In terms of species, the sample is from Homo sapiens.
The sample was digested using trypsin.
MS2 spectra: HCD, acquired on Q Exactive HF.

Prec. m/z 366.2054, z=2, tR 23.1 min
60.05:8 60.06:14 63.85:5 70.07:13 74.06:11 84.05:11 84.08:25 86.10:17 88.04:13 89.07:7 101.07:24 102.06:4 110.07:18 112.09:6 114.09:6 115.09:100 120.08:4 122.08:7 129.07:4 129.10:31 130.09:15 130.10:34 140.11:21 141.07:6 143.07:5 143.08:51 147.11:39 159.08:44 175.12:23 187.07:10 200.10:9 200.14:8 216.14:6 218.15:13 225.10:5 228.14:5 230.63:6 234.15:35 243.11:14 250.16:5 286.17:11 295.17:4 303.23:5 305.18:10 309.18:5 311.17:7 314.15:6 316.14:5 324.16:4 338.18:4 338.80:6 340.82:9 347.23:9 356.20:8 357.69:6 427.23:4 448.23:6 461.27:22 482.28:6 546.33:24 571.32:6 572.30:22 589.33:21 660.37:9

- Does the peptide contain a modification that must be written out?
  No modifications to list.

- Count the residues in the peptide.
  Length: 7 residues.

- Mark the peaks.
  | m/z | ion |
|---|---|
| 147.11 | y1 +K |
| 234.15 | y2 +S |
| 347.23 | y3 +I |
| 461.27 | y4 +N |
| 589.33 | y5 +Q |
| 295.17 | y5^2 |
| 660.37 | y6 +A |
| 143.08 | b2 +AA |
| 129.10 | y1-18 |
| 130.09 | y1-17 |
| 216.14 | y2-18 |
| 571.32 | y5-18 |
| 572.30 | y5-17 |
| 286.17 | y5-18^2 |
| 115.09 | a2 |
| 200.10 | internal AQ |
| 200.14 | internal NI-28 |
| 228.14 | internal NI |
| 243.11 | internal QN |
| 314.15 | internal AQN |
| 356.20 | internal QNI |
| 427.23 | internal AQNI |
| 60.05 | immonium S |
| 84.05 | immonium Q-17 |
| 84.08 | immonium K-17 |
| 86.10 | immonium L/I |
| 101.07 | immonium Q |

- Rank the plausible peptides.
  AAQNISK
Assignment confidence: fairly high
Not ruled out: none found

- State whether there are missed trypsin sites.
  Zero.

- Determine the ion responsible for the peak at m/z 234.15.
  What appears at m/z 234.15 is y2, namely the last 2 residues (SK), charge 1+.